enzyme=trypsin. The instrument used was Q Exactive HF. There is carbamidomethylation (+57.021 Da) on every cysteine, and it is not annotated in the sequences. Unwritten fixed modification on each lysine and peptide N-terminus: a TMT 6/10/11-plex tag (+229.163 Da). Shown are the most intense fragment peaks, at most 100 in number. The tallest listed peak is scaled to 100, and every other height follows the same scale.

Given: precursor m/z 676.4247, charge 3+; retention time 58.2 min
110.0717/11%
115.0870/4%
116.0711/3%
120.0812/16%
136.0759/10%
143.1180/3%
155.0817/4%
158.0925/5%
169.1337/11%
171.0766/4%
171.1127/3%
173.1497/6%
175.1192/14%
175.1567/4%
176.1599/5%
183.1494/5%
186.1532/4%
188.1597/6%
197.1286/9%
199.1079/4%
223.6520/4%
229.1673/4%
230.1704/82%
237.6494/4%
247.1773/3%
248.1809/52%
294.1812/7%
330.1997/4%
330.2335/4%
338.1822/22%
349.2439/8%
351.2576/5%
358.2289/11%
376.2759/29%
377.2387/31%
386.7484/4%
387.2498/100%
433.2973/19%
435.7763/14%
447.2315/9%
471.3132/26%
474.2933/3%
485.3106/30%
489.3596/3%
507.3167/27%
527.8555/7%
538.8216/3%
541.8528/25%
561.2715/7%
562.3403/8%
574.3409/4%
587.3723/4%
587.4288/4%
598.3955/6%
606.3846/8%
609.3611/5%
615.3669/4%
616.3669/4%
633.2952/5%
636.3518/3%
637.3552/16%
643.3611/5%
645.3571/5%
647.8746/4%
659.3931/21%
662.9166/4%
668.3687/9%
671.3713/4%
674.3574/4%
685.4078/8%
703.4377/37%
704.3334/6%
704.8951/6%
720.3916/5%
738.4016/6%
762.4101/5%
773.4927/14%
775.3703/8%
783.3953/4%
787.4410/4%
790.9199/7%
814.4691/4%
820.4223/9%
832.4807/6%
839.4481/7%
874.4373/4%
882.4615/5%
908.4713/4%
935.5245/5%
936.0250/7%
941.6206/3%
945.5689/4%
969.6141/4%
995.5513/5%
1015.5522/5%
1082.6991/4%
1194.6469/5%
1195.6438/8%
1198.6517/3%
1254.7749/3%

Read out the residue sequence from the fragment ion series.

The precursor is at m/z 676.4247, its charge is 3+, and its neutral mass is 2026.252 Da.

With water plus a proton (19.018) as the starting point, the y ladder from the C-terminus reads:
y1 376.2759: +357.2581 = K(+229.16)
y2 507.3167: +131.0408 = M
y3 606.3846: +99.0679 = V
y4 703.4377: +97.0531 = P
y5 832.4807: +129.0430 = E
y6 945.5689: +113.0882 = L/I
y? 1254.7749: +309.2060 = an unread stretch
Intact peptide (MH+) less the final y ion: 772.48 = a gap that could be K(+229.16) + W, after taking off the terminal +229.16

b series read N-terminus first; origin at a proton (1.007):
b1 587.4288: +586.4215 = K(+229.16) with the terminal +229.16
b? 773.4927: +186.0639 = a gap that could be W, or A + D, or E + G
b? 969.6141: +196.1214 = a gap that could be P + V
b? 1082.6991: +113.0850 = L/I

Result: K(186.0639 Da)(196.1214 Da)LLEPVMK, incomplete where a mass is shown. Read L as L or I.

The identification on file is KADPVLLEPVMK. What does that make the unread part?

186.0639: AD, 186.064 by calculation
196.1214: PV, 196.121 by calculation
Calculated mass 2026.247 Da; observed 2026.252 Da.

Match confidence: high, 99%
Assignments: 376.2759 is y1, 507.3167 is y2, 606.3846 is y3, 703.4377 is y4, 832.4807 is y5, 945.5689 is y6, 1254.7749 is y9, 685.4078 is y10^2, 587.4288 is b1, 773.4927 is b3, 387.2498 is b3^2, 435.7763 is b4^2, 969.6141 is b5, 485.3106 is b5^2, 1082.6991 is b6, 541.8528 is b6^2, 598.3955 is b7^2, 662.9166 is b8^2, 814.4691 is y5-H2O, 941.6206 is a5, 230.1704 is tag ion